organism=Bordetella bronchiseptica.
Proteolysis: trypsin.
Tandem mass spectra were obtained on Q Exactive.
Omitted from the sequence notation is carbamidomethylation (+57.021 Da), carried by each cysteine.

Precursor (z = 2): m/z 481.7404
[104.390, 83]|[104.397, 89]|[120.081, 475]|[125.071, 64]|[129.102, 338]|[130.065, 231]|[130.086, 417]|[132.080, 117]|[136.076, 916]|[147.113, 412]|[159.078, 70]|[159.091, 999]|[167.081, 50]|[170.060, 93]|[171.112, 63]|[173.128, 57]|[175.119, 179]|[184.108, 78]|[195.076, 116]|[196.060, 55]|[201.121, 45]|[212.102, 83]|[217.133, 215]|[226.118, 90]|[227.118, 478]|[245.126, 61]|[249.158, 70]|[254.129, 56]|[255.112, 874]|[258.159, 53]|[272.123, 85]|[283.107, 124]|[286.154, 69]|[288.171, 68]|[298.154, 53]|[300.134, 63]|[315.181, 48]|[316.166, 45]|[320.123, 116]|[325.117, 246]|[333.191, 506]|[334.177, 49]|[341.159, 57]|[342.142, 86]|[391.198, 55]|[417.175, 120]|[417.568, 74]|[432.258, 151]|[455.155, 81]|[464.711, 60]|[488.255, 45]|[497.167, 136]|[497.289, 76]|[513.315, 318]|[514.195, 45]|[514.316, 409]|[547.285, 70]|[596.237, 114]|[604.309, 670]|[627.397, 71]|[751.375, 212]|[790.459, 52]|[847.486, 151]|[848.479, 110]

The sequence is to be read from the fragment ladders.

The precursor ion at m/z 481.7404 carries charge 2+, so its neutral mass is 961.466 Da.

y ions, from the C-terminus, starting at water plus a proton (19.018):
y1 147.113: +128.095 = K
y2 333.191: +186.078 = W
y3 432.258: +99.067 = V
y4 547.285: +115.027 = D
y5 604.309: +57.024 = G
y6 751.375: +147.066 = F
The last y ion falls 211.10 short of MH+, which corresponds to a gap that fits N + P (order open)

Reading, N- to C-terminus: [gap 211.10]FGDVWK (unresolved stretches are given as masses).

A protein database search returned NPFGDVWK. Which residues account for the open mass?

NP weighs 211.096, for the gap of 211.10.
Its calculated mass is 961.466 Da, and the precursor gives 961.466.

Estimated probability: 0.99
Peaks accounted for:
* 147.113 = y1
* 333.191 = y2
* 432.258 = y3
* 547.285 = y4
* 604.309 = y5
* 751.375 = y6
* 212.102 = b2
* 129.102 = y1-H2O
* 130.086 = y1-NH3
* 315.181 = y2-H2O
* 316.166 = y2-NH3
* 195.076 = b2-NH3
* 341.159 = b3-H2O
* 342.142 = b3-NH3
* 514.195 = b5-NH3
* 184.108 = a2
* 272.123 = int(GDV)
* 320.123 = int(FGD)
* 417.175 = int(PFGD)
* 120.081 = immonium F
* 159.091 = immonium W